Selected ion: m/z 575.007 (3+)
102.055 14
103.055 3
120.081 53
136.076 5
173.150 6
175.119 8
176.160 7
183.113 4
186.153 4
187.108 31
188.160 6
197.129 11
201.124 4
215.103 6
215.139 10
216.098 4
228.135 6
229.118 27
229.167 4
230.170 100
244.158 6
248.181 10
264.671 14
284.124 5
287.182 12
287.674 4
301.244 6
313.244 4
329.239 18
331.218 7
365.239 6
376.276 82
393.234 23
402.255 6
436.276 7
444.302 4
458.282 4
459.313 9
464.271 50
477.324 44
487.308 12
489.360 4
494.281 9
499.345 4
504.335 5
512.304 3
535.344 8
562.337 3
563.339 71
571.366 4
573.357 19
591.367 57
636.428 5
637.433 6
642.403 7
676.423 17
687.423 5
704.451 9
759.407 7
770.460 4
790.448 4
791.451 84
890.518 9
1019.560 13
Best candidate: (+229.16)-YAVLDVEINTK(+229.16)
How sure: confident, 99%
Other contenders: none close
Mods: a TMT 6/10/11-plex tag on the N-terminus and a TMT 6/10/11-plex tag on K11 | Bonds covered: 10 of 10 | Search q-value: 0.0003 | Protein's organism: Emiliania huxleyi | Stretches of unproven order: none
Ion assignments:
102.055 14 immonium E
103.055 3 ?
120.081 53 ?
136.076 5 immonium Y
173.150 6 ?
175.119 8 ?
176.160 7 ?
183.113 4 ?
186.153 4 ?
187.108 31 internal DV-CO
188.160 6 ?
197.129 11 ?
201.124 4 internal LD-CO
215.103 6 internal DV
215.139 10 ?
216.098 4 internal NT
228.135 6 internal IN
229.118 27 internal LD
229.167 4 ?
230.170 100 intact tag
244.158 6 ?
248.181 10 ?
264.671 14 ?
284.124 5 ?
287.182 12 y3-H2O^2+
287.674 4 y3-NH3^2+
301.244 6 ?
313.244 4 ?
329.239 18 ?
331.218 7 ?
365.239 6 a1
376.276 82 y1
393.234 23 b1
402.255 6 ?
436.276 7 a2
444.302 4 ?
458.282 4 ?
459.313 9 y2-H2O
464.271 50 b2
477.324 44 y2
487.308 12 ?
489.360 4 ?
494.281 9 ?
499.345 4 ?
504.335 5 ?
512.304 3 ?
535.344 8 a3
562.337 3 ?
563.339 71 b3
571.366 4 ?
573.357 19 y3-H2O
591.367 57 y3
636.428 5 ?
637.433 6 ?
642.403 7 ?
676.423 17 b4
687.423 5 y4-NH3
704.451 9 y4
759.407 7 ?
770.460 4 ?
790.448 4 ?
791.451 84 b5
890.518 9 b6
1019.560 13 b7

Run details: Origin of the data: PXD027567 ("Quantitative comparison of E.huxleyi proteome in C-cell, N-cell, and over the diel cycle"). The specimen is from Emiliania huxleyi. Digestion of the proteins employed trypsin. For these measurements the instrument was Q Exactive HF and fragmentation was done by HCD.